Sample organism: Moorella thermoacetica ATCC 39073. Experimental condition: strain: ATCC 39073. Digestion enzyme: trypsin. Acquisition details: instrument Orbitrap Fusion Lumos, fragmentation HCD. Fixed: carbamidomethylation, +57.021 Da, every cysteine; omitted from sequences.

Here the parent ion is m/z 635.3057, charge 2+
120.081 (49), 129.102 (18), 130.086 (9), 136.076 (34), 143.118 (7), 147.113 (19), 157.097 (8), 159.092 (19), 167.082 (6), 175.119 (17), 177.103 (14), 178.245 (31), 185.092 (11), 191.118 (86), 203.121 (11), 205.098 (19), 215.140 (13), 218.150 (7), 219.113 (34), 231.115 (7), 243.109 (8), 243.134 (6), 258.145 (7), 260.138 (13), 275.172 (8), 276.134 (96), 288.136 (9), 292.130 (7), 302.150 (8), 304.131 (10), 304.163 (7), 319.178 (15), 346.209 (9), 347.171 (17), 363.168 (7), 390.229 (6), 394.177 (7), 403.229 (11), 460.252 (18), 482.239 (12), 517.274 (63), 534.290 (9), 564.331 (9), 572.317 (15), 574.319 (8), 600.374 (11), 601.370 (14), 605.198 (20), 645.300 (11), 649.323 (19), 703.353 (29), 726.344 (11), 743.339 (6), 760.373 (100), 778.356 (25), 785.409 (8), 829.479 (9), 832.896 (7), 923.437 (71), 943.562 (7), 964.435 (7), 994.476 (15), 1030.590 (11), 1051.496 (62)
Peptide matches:
- AFGAYGWGGGAQK	99%
Modifications: none
Theoretical neutral mass: 1268.5938 Da
Mass error: +2.4 ppm
Explained intensity: 67%
Cleavages seen: 11 of 12
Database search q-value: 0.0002
Termini: one end was not made by the enzyme
Order not fixed by the main ion series: A1-F2
Peak identities: 760.37 [y8], 276.13 [b3], 191.12 [a2], 923.44 [y9], 517.27 [y6], 1051.50 [y11], 120.08 [F immonium], 136.08 [Y immonium], 219.11 [b2], 703.35 [y7], 159.09 [W immonium], 205.10 [int. FG], 147.11 [y1], 129.10 [y1-H2O], 460.25 [y5], 347.17 [b4], 994.48 [y10], 319.18 [a4], 177.10 [int. FG-CO], 403.23 [y4], 346.21 [y3], 130.09 [y1-NH3], 243.11 [int. GGGA], 275.17 [y2], 258.15 [y2-NH3], 292.13 [int. GAY]